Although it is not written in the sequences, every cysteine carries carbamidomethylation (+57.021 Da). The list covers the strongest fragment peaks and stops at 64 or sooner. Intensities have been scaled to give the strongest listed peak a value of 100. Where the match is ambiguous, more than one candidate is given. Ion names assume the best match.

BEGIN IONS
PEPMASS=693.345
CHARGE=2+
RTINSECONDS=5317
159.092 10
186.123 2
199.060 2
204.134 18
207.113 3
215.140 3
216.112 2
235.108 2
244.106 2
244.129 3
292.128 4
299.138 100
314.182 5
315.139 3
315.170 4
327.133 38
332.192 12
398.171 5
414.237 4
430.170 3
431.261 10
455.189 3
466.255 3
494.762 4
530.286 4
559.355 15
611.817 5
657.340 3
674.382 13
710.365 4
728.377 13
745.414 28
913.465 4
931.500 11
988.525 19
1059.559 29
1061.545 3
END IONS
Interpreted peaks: y2 = 204.134, y3 = 332.192, y4 = 431.261, y5 = 559.355, y6 = 674.382, y7 = 745.414, y8 = 931.500, y8^2+ = 466.255, y9 = 988.525, y9^2+ = 494.762, y10 = 1059.559, y10^2+ = 530.286, y11^2+ = 611.817, b2 = 327.133, b3 = 398.171, b4 = 455.189, y2-H2O = 186.123, y3-H2O = 314.182, y3-NH3 = 315.170, y4-NH3 = 414.237, a2 = 299.138, int YA-CO = 207.113, int GW-CO = 216.112, int YA = 235.108, int GW = 244.106, int DK = 244.129, int YAG = 292.128, int GWAD = 430.170, Imm-W = 159.092
First choice: YYAGWADKVQGK
Conf.: 99%
Modified residues: none; Formula: C65H92N16O18; Calculated mass: 1384.6776 Da; Order not shown by the fragments: G11-K12

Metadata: The sample: organism: Trichodesmium; material: colonies of mixed morphology; setting: open ocean surface, subtropical Atlantic; extract: SDS protein extract, tryptic digest. Protein cleavage by trypsin. Data were collected on Q Exactive HF.